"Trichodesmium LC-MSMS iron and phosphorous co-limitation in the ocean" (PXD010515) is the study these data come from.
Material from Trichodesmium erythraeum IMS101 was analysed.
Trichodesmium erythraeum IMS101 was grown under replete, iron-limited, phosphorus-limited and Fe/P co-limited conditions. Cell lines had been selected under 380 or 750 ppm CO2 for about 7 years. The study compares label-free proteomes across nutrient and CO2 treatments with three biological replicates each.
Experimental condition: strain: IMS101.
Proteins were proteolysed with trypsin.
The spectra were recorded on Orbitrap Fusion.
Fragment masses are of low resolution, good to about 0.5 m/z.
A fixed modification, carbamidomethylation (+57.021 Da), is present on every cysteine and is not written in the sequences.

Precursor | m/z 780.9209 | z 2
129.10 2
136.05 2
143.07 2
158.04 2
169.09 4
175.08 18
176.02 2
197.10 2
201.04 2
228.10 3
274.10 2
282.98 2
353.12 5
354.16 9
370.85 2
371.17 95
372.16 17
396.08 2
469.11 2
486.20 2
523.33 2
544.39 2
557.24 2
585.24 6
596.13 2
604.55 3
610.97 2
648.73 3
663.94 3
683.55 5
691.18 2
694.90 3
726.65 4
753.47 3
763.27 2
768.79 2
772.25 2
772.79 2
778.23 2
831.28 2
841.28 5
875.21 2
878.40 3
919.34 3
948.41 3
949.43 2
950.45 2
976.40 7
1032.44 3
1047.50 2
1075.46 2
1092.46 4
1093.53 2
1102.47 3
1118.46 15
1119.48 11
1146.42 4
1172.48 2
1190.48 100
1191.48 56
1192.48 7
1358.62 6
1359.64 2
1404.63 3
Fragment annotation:
- y1 +R, 175.08
- y2 +V, 274.10
- y3 +P, 371.17
- y4 +D, 486.20
- y5 +V, 585.24
- b3 +GLG, 228.10
- b10, 976.40
- b11 +V, 1075.46
- b12 +D, 1190.48
- y1-17, 158.04
- y3-18, 353.12
- y3-17, 354.16
- y8-17, 919.34
- y9-17, 1032.44
- b5-17, 396.08
- b12-18, 1172.48
- a2, 143.07
- a10, 948.41
- a14, 1358.62
- y3 isotope, 372.16
- b12 isotope, 1191.48
Putative peptide: GLGANVIVTEVDPVR and a sodium ion in place of a proton (+21.982 Da), position not fixed by the fragments (fairly high, 90%)
Protein match: Adenosylhomocysteinase (ahcY, Q111K6)
Location: 235-249
Organism: Trichodesmium erythraeum
Observed mass: 1559.827 Da